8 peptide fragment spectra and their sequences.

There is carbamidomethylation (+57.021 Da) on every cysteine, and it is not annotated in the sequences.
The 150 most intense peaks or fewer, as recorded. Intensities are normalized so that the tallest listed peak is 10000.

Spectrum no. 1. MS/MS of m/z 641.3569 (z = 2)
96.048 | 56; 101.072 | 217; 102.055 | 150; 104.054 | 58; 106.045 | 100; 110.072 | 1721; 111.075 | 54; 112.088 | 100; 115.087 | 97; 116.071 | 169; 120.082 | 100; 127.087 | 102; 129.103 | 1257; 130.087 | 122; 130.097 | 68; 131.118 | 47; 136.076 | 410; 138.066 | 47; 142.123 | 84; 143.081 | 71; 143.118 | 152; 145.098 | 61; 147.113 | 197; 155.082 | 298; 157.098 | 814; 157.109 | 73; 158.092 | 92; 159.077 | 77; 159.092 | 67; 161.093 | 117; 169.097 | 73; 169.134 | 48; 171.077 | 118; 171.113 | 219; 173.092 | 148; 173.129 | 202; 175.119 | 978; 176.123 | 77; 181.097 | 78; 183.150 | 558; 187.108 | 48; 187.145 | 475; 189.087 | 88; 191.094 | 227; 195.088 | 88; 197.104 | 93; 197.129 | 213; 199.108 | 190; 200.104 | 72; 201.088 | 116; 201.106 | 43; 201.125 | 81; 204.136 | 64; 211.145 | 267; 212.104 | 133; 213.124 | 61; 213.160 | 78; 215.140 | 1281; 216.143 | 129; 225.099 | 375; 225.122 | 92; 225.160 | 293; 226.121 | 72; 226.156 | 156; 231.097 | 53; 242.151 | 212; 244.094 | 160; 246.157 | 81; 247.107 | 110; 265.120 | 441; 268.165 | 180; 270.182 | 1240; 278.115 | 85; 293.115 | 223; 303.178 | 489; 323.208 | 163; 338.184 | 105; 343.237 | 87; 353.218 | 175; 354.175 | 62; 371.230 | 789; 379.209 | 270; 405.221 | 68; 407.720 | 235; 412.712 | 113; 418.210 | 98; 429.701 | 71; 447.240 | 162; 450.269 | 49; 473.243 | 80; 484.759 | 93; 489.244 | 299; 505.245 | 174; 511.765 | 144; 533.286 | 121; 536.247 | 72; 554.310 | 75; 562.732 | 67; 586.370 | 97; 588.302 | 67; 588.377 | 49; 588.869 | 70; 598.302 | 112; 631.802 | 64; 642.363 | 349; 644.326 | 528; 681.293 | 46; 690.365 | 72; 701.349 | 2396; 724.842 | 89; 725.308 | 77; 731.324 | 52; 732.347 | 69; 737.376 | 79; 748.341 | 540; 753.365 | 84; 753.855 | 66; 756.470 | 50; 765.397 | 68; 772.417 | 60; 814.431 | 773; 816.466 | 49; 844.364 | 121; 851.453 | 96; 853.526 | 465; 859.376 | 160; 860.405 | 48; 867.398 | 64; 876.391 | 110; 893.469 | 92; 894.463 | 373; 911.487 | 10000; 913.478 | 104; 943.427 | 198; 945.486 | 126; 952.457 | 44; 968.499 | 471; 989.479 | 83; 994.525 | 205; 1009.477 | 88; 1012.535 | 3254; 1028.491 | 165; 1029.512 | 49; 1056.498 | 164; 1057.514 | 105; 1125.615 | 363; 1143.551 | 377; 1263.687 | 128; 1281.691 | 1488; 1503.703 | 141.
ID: GVITPIGHQGFR
Estimated probability: 0.99
Order taken from the database: G1-V2, H8-Q9, G10-F11
Peaks accounted for: y1 +R = 175.119; y3 +GF = 379.209; y5 +HQ = 644.326; y6 +G = 701.349; y7 +I = 814.431; y7^2 = 407.720; y8 +P = 911.487; y9 +T = 1012.535; y10 +I = 1125.615; b2 +GV = 157.098; b3 +I = 270.182; b4 +T = 371.230; y1-H2O = 157.109; y1-NH3 = 158.092; y8-NH3 = 894.463; y9-H2O = 994.525; b4-H2O = 353.218; b5-H2O = 450.269; a2 = 129.103; a4 = 343.237; int. IG-CO = 143.118; int. IG = 171.113; int. TP-H2O = 181.097; int. PI-CO = 183.150; int. IT-CO = 187.145; int. GH = 195.088; int. IT-H2O = 197.129; int. TP = 199.108; int. PI = 211.145; int. VI = 213.160; int. IT = 215.140; int. PIG = 268.165; int. PIGHQ = 533.286; immonium Q = 101.072; immonium H = 110.072; immonium R-NH3 = 112.088; immonium F = 120.082; immonium H M+1 = 111.075; y1 M+1 = 176.123; int. IT M+1 = 216.143

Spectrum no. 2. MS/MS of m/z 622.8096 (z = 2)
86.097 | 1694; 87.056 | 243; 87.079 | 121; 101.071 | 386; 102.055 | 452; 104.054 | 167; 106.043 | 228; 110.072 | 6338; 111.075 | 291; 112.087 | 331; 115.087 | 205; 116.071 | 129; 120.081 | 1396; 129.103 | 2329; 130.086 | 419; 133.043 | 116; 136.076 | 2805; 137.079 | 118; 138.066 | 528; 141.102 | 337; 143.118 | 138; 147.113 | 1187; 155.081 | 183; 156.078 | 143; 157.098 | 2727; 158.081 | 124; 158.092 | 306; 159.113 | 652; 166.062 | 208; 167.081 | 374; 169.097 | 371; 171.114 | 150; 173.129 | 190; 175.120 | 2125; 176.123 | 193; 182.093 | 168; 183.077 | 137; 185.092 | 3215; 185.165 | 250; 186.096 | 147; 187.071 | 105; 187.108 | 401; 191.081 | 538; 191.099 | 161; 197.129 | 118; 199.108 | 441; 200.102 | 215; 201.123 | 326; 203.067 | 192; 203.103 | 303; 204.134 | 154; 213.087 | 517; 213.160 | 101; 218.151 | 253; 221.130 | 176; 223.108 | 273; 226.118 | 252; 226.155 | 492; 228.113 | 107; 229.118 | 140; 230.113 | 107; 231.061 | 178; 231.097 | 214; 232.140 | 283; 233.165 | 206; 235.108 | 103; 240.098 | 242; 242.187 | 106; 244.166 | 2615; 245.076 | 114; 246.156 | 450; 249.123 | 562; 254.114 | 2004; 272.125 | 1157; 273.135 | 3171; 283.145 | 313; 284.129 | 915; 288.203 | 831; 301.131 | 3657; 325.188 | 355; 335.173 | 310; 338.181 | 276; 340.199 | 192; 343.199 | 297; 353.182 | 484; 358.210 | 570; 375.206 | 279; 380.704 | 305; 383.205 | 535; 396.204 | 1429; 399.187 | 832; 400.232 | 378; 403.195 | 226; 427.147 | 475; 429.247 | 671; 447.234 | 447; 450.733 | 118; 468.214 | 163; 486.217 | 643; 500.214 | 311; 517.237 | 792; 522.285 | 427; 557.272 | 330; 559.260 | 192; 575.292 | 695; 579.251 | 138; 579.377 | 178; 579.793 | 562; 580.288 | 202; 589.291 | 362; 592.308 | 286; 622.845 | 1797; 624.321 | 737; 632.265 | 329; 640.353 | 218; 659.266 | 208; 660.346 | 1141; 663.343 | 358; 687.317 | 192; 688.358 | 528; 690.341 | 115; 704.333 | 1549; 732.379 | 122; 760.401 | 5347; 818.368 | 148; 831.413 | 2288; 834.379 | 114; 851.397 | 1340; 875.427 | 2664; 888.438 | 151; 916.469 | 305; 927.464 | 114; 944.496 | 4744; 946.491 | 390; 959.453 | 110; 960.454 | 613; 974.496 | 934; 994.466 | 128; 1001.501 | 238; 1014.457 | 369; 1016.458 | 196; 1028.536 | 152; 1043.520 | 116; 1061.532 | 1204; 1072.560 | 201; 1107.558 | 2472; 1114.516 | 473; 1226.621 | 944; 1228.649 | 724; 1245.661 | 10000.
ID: HYLGNPYPQR
Estimated probability: 0.99
Order taken from the database: G4-N5, P6-Y7, P8-Q9
Peaks accounted for: y1 +R = 175.120; y3 +PQ = 400.232; y5 +PY = 660.346; y7 +GN = 831.413; y8 +L = 944.496; y9 +Y = 1107.558; b2 +HY = 301.131; y1-NH3 = 158.092; y3-NH3 = 383.205; y8-NH3 = 927.464; b3-H2O = 396.204; a2 = 273.135; immonium L/I = 86.097; immonium N = 87.056; immonium Q = 101.071; immonium H = 110.072; immonium R-NH3 = 112.087; immonium Y = 136.076; immonium H M+1 = 111.075; immonium Y M+1 = 137.079; y1 M+1 = 176.123

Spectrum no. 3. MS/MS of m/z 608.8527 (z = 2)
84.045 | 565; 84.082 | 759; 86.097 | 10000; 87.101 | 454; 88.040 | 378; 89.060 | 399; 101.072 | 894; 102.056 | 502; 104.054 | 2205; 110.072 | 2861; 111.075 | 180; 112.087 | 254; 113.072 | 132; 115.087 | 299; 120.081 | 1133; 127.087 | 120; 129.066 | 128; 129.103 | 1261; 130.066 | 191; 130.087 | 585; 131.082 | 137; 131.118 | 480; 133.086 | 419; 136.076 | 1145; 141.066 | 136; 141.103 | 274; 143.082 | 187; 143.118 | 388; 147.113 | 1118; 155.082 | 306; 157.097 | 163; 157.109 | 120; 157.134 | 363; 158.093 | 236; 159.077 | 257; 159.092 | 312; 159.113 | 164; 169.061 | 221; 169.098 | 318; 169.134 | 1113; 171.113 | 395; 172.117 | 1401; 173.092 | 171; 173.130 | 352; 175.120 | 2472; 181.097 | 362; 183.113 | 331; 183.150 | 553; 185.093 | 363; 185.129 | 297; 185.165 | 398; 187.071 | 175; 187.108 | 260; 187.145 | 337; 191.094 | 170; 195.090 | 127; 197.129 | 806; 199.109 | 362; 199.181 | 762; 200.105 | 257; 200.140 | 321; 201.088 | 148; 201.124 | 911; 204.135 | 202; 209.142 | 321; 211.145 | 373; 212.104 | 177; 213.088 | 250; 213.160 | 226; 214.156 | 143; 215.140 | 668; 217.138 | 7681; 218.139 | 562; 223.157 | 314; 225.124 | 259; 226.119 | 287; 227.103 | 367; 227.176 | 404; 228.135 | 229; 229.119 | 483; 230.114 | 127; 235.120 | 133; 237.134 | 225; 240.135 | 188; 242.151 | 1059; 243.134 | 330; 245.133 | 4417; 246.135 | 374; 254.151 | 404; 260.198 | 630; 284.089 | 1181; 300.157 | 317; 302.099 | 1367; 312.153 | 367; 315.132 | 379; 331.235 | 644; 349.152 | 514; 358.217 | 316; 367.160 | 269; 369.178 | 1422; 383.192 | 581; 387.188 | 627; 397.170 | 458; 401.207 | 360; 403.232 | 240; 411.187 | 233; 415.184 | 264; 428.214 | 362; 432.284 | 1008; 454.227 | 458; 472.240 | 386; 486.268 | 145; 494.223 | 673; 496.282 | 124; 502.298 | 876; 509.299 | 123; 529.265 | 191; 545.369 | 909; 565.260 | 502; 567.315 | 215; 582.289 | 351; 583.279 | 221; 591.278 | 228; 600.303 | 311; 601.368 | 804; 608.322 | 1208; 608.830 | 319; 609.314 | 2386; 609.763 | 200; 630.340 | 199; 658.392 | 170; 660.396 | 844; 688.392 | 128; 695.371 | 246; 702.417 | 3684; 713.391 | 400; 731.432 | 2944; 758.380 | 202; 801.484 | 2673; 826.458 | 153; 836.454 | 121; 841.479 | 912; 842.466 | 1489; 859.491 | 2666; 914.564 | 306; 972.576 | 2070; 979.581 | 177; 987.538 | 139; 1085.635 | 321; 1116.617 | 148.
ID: MLIQADLTALK
Estimated probability: 0.99
Order taken from the database: M1-L2
Peaks accounted for: y1 +K = 147.113; y2 +L = 260.198; y3 +A = 331.235; y4 +T = 432.284; y5 +L = 545.369; y6 +D = 660.396; y7 +A = 731.432; y8 +Q = 859.491; y9 +I = 972.576; b2 +ML = 245.133; b3 +I = 358.217; y1-H2O = 129.103; y1-NH3 = 130.087; y8-H2O = 841.479; y8-NH3 = 842.466; a2 = 217.138; int. TA-H2O = 155.082; int. AL-CO = 157.134; int. AD-CO = 159.077; int. TA = 173.092; int. AL = 185.129; int. AD = 187.071; int. LT-CO = 187.145; int. LT-H2O = 197.129; int. LI-CO = 199.181; int. QA = 200.105; int. DL-CO = 201.124; int. IQ-CO = 214.156; int. LT = 215.140; int. LI = 227.176; int. DL = 229.119; int. IQ = 242.151; int. ADL = 300.157; int. QAD = 315.132; int. ADLT = 401.207; int. IQAD = 428.214; immonium Q-NH3 = 84.045; immonium K-NH3 = 84.082; immonium L/I = 86.097; immonium D = 88.040; immonium Q = 101.072; immonium M = 104.054; immonium L/I M+1 = 87.101; a2 M+1 = 218.139; b2 M+1 = 246.135

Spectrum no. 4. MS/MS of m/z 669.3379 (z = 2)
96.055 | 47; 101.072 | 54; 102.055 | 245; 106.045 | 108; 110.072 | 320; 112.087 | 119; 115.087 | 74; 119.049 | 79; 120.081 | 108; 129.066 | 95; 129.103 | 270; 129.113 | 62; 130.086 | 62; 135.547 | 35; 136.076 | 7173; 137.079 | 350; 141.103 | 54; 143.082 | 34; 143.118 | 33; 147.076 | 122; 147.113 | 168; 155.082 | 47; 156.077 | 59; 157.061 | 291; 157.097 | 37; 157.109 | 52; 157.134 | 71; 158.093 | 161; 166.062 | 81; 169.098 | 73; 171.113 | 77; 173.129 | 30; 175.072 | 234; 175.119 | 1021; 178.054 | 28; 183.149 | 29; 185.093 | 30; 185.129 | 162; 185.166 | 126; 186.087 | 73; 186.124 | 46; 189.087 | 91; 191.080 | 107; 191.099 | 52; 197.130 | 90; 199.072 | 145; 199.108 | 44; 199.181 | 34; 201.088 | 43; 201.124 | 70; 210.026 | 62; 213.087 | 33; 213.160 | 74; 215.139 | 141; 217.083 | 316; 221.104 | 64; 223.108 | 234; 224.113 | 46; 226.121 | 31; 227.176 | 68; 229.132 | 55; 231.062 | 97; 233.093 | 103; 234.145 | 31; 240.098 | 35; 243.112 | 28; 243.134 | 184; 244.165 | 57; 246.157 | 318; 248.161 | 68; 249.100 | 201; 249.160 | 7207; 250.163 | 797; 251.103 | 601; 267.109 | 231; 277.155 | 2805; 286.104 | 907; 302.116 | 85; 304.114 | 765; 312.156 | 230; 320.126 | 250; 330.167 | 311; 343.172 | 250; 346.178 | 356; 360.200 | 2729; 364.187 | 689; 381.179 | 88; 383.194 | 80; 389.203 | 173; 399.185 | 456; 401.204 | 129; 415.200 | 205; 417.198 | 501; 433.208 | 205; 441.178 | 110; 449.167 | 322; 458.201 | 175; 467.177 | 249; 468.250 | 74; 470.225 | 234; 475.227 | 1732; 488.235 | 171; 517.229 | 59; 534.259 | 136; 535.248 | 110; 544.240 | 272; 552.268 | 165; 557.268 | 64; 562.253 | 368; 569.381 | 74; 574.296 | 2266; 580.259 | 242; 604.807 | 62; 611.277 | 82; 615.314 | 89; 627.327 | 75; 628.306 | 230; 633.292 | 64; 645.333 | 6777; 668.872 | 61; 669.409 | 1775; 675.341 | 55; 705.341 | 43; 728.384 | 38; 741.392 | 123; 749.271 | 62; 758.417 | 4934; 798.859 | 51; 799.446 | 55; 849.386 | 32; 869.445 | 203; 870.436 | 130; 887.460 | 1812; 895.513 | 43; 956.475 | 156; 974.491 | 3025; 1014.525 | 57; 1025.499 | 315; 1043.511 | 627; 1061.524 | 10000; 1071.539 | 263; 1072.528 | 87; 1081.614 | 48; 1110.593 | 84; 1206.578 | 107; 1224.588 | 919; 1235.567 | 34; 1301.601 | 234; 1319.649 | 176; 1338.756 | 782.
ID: LYSSEIAVDNAR
Estimated probability: 0.99
Order taken from the database: none
Peaks accounted for: y1 +R = 175.119; y2 +A = 246.157; y3 +N = 360.200; y4 +D = 475.227; y5 +V = 574.296; y6 +A = 645.333; y7 +I = 758.417; y8 +E = 887.460; y9 +S = 974.491; y10 +S = 1061.524; y11 +Y = 1224.588; b2 +LY = 277.155; b3 +S = 364.187; b5 +SE = 580.259; y1-H2O = 157.109; y1-NH3 = 158.093; y2-NH3 = 229.132; y3-NH3 = 343.172; y4-NH3 = 458.201; y5-NH3 = 557.268; y6-H2O = 627.327; y6-NH3 = 628.306; y7-NH3 = 741.392; y8-H2O = 869.445; y8-NH3 = 870.436; y9-H2O = 956.475; y10-H2O = 1043.511; y11-H2O = 1206.578; b3-H2O = 346.178; b4-H2O = 433.208; b5-H2O = 562.253; b6-H2O = 675.341; a2 = 249.160; a5 = 552.268; int. AV-CO = 143.118; int. SS-CO = 147.076; int. SS-H2O = 157.061; int. IA-CO = 157.134; int. AV = 171.113; int. SS = 175.072; int. IA = 185.129; int. NA = 186.087; int. SE-CO = 189.087; int. SE-H2O = 199.072; int. EI-CO = 215.139; int. SE = 217.083; int. YS-CO = 223.108; int. YS-H2O = 233.093; int. EI = 243.134; int. YS = 251.103; int. SSE-H2O = 286.104; int. SSE = 304.114; int. SEI-H2O = 312.156; int. SEI = 330.167; int. SEIA = 401.204; int. SSEI = 417.198; int. YSSE = 467.177; immonium E = 102.055; immonium R-NH3 = 112.087; immonium R = 129.113; immonium Y = 136.076; immonium Y M+1 = 137.079; int. YS-CO M+1 = 224.113; a2 M+1 = 250.163

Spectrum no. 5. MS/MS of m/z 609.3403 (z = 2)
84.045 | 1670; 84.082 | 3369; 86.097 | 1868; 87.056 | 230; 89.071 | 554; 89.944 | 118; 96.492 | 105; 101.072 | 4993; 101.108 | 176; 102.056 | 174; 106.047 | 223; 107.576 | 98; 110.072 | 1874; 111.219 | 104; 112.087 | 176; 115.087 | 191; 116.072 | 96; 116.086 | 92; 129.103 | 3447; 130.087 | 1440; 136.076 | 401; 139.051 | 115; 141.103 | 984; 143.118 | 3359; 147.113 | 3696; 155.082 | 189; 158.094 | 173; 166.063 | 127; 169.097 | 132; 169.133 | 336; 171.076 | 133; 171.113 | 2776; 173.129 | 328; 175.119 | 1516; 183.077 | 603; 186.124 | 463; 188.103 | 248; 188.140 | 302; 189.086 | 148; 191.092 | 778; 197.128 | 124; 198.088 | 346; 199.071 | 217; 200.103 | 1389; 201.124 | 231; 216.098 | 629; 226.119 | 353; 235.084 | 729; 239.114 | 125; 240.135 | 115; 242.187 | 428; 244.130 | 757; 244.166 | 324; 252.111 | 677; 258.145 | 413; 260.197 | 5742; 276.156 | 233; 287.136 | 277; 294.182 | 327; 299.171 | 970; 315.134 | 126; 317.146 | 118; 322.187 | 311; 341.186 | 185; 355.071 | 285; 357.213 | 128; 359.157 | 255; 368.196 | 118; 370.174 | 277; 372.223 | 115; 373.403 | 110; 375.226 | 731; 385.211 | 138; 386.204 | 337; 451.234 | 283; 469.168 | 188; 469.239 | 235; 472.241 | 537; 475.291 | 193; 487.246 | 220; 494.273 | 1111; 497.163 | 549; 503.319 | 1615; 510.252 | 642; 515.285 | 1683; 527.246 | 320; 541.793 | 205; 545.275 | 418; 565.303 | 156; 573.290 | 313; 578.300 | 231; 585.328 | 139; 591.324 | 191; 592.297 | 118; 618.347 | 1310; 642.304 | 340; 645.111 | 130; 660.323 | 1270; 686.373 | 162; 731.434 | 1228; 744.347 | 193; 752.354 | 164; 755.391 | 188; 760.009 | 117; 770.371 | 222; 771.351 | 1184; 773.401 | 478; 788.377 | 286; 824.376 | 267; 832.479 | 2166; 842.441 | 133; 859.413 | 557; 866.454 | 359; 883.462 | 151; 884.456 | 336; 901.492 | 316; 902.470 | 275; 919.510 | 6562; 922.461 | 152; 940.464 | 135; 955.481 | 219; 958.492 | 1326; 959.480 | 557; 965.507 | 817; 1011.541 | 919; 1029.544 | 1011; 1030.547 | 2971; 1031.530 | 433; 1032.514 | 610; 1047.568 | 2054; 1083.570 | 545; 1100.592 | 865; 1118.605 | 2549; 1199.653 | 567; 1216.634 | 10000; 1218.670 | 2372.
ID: VAQSTIDKDLK
Estimated probability: 0.99
Order taken from the database: none
Peaks accounted for: y1 +K = 147.113; y2 +L = 260.197; y3 +D = 375.226; y4 +K = 503.319; y5 +D = 618.347; y6 +I = 731.434; y7 +T = 832.479; y8 +S = 919.510; y9 +Q = 1047.568; y10 +A = 1118.605; b2 +VA = 171.113; b3 +Q = 299.171; b4 +S = 386.204; b9 = 958.492; y1-H2O = 129.103; y1-NH3 = 130.087; y2-H2O = 242.187; y3-H2O = 357.213; y8-H2O = 901.492; y9-NH3 = 1030.547; y9-H2O^2 = 515.285; y10-H2O = 1100.592; b4-H2O = 368.196; b5-H2O = 469.239; a2 = 143.118; int. ST-H2O = 171.076; int. QS-CO = 188.103; int. ST = 189.086; int. QS-H2O = 198.088; int. AQ = 200.103; int. QS = 216.098; int. DK = 244.130; int. AQS = 287.136; int. QST = 317.146; int. DKD = 359.157; int. IDKD = 472.241; immonium Q-NH3 = 84.045; immonium K-NH3 = 84.082; immonium L/I = 86.097; immonium Q = 101.072; immonium K = 101.108

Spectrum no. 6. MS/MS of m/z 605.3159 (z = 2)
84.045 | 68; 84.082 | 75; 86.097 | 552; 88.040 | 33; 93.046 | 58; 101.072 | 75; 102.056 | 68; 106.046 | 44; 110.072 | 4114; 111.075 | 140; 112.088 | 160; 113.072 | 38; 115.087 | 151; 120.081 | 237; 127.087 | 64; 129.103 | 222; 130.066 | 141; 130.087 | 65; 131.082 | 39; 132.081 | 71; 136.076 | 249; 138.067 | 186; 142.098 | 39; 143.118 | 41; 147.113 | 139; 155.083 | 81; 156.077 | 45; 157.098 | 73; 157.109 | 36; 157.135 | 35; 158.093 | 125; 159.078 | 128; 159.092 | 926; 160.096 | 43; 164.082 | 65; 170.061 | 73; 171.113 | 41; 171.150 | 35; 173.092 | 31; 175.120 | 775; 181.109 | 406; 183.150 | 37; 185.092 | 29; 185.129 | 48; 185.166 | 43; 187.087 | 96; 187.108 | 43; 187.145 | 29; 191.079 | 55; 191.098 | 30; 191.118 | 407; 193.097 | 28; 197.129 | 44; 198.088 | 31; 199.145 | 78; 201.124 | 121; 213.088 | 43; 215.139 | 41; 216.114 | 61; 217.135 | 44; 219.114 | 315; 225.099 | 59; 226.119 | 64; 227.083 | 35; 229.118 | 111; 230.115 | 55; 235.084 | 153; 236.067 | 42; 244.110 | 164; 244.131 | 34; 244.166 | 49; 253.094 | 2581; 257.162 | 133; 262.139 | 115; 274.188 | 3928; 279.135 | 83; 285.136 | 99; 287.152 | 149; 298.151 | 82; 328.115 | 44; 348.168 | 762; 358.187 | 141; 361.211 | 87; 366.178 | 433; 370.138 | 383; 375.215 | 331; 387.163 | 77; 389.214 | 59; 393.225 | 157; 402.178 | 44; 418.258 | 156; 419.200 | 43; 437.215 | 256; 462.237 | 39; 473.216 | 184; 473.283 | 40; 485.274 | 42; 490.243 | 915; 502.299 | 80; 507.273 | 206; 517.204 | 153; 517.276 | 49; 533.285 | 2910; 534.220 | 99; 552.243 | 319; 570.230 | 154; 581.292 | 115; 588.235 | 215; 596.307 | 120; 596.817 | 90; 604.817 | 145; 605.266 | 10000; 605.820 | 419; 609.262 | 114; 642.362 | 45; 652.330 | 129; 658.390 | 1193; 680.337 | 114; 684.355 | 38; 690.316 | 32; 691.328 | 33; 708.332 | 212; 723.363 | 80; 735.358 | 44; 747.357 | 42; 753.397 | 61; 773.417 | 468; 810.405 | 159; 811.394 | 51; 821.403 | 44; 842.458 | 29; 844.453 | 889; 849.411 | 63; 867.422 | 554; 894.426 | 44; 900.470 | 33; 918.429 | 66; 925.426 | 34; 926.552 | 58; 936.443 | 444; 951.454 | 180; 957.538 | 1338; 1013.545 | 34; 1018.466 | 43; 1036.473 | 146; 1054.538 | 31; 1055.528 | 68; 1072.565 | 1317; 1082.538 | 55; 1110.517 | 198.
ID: HDLADGVLDVR
Estimated probability: 0.99
Order taken from the database: none
Peaks accounted for: y1 +R = 175.120; y2 +V = 274.188; y3 +D = 389.214; y4 +L = 502.299; y6 +GV = 658.390; y7 +D = 773.417; y8 +A = 844.453; y9 +L = 957.538; y10 +D = 1072.565; b2 +HD = 253.094; b3 +L = 366.178; b4 +A = 437.215; b5 +D = 552.243; b6 +G = 609.262; b7 +V = 708.332; b9 +LD = 936.443; y1-H2O = 157.109; y1-NH3 = 158.093; y2-NH3 = 257.162; y4-NH3 = 485.274; b2-H2O = 235.084; b3-H2O = 348.168; b4-H2O = 419.200; b7-H2O = 690.316; b9-H2O = 918.429; a2 = 225.099; a7 = 680.337; p-H2O^2 = 596.307; int. GV-CO = 129.103; int. GV = 157.098; int. LA-CO = 157.135; int. LA = 185.129; int. DL-CO = 201.124; int. DL = 229.118; immonium L/I = 86.097; immonium D = 88.040; immonium H = 110.072; immonium R-NH3 = 112.088; immonium H M+1 = 111.075

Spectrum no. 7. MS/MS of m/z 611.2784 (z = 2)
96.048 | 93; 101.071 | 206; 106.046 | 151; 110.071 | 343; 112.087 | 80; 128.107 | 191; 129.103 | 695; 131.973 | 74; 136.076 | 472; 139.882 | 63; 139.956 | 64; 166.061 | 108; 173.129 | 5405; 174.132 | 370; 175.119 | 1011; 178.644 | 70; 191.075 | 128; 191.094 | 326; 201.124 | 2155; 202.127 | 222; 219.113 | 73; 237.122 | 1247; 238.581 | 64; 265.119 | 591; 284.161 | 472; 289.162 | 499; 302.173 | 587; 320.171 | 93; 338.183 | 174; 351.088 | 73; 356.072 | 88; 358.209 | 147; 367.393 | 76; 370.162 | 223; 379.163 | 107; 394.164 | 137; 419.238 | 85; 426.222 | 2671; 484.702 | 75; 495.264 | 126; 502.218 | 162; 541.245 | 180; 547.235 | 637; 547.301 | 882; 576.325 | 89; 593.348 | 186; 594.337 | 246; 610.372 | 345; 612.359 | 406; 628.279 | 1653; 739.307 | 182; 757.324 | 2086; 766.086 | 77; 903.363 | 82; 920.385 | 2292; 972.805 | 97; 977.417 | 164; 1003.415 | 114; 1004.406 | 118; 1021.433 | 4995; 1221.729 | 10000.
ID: TVTYESDHGGR
Estimated probability: 0.99
Order taken from the database: T1-V2
Peaks accounted for: y1 +R = 175.119; y3 +GG = 289.162; y4 +H = 426.222; y5 +D = 541.245; y6 +S = 628.279; y7 +E = 757.324; y7^2 = 379.163; y8 +Y = 920.385; y9 +T = 1021.433; b2 +TV = 201.124; b3 +T = 302.173; y7-H2O = 739.307; y7-H2O^2 = 370.162; y8-NH3 = 903.363; y9-H2O = 1003.415; y9-NH3 = 1004.406; y9-H2O^2 = 502.218; b3-H2O = 284.161; a2 = 173.129; int. TY-CO = 237.122; int. TY = 265.119; int. TYE = 394.164; immonium H = 110.071; immonium R-NH3 = 112.087; immonium Y = 136.076; a2 M+1 = 174.132; b2 M+1 = 202.127

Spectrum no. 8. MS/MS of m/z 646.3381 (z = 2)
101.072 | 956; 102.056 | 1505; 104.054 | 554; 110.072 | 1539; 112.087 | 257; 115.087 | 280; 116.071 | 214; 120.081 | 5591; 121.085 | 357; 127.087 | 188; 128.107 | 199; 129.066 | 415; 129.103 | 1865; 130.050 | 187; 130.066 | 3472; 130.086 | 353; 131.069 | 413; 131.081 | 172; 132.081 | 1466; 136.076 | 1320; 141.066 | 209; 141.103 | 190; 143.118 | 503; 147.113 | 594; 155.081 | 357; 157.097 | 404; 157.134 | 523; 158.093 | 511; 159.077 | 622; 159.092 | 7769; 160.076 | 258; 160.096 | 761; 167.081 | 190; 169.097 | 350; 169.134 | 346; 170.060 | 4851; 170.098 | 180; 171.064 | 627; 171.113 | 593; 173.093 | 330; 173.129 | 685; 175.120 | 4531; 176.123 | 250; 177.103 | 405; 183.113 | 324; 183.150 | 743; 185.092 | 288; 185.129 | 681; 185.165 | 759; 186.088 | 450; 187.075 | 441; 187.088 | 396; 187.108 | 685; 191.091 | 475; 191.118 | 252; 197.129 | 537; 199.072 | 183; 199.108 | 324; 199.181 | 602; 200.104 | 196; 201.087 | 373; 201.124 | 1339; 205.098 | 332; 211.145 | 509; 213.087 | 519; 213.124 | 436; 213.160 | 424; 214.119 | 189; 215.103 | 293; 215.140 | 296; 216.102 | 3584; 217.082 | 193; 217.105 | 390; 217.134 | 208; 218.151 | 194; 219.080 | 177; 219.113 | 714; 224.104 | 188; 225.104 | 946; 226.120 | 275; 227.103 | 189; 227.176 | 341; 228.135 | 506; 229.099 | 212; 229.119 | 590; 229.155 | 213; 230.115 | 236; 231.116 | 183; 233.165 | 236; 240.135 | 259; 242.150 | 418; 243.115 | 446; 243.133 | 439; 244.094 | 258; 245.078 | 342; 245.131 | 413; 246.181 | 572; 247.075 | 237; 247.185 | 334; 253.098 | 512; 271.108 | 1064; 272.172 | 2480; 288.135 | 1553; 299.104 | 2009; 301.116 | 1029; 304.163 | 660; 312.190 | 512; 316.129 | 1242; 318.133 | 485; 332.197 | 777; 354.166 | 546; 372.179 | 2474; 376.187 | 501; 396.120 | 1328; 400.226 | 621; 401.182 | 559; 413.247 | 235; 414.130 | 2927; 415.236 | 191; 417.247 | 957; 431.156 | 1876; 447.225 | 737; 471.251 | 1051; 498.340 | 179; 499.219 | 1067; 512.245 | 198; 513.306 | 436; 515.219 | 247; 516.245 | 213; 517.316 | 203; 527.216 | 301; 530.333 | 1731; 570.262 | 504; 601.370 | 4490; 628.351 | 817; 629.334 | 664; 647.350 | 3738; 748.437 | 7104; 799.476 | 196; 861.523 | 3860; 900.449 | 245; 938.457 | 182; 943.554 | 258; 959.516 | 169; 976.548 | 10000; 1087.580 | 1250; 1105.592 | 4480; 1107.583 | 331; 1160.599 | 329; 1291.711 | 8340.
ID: WEDLFALLER
Estimated probability: 0.99
Order taken from the database: none
Peaks accounted for: y1 +R = 175.120; y2 +E = 304.163; y3 +L = 417.247; y4 +L = 530.333; y5 +A = 601.370; y6 +F = 748.437; y7 +L = 861.523; y8 +D = 976.548; y9 +E = 1105.592; b2 +WE = 316.129; b3 +D = 431.156; y1-NH3 = 158.093; y4-NH3 = 513.306; y8-NH3 = 959.516; y9-H2O = 1087.580; a2 = 288.135; int. AL-CO = 157.134; int. AL = 185.129; int. FA-CO = 191.118; int. LL-CO = 199.181; int. DL-CO = 201.124; int. LE-CO = 215.140; int. ED-CO = 217.082; int. FA = 219.113; int. LL = 227.176; int. DL = 229.119; int. LE = 243.133; int. ED = 245.078; int. LFA = 332.197; int. DLF = 376.187; int. DLFA = 447.225; immonium E = 102.056; immonium R-NH3 = 112.087; immonium F = 120.081; immonium W = 159.092; immonium F M+1 = 121.085; immonium W M+1 = 160.096; y1 M+1 = 176.123

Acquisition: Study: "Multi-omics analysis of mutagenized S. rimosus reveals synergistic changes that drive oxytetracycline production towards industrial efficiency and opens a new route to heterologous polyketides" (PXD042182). Sample: Streptomyces rimosus subsp. rimosus. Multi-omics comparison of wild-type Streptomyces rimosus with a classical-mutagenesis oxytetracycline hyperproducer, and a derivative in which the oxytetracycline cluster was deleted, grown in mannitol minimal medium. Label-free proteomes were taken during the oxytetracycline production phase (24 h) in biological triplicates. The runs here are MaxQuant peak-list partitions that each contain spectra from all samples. The enzyme used for digestion was trypsin. Measurements were performed with Q Exactive HF as the instrument. Fragment m/z values are singly charged equivalents where a charge could be assigned, and as recorded otherwise.